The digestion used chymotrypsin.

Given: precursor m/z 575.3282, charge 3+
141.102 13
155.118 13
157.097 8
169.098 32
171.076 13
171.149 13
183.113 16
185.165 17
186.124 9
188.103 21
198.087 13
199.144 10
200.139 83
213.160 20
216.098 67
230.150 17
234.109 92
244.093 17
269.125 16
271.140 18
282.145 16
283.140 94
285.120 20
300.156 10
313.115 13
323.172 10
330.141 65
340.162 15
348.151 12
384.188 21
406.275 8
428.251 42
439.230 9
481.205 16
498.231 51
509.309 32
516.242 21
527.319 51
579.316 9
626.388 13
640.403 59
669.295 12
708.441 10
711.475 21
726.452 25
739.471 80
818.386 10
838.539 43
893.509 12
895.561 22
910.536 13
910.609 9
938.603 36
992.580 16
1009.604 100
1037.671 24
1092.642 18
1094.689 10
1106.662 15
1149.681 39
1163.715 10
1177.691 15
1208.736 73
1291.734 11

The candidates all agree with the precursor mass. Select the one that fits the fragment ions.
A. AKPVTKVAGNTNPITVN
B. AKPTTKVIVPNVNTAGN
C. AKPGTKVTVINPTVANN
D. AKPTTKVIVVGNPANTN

D - AKPTTKVIVVGNPANTN. Matching b and y ions: 1 for A, 4 for B, 1 for C and 9 for D.

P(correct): 99%
Peak labels:
mz,ion
283.140,int NPA
234.109,y2+
200.139,b2+
1208.736,b12+
216.098,y2-H2O+
330.141,y3-H2O+
640.403,int PTTKVI
498.231,y5-H2O+
527.319,int PTTKV
428.251,int KPTT
938.603,b9+
726.452,b7+
1037.671,b10+
516.242,y5+
384.188,int PANT
271.140,int VGN
183.113,b2-NH3+
269.125,int GNP
282.145,int PTT-H2O
340.162,int GNPA
669.295,y7-H2O+
348.151,y3+
1094.689,b11+
708.441,b7-H2O+
300.156,int PTT
910.609,a9+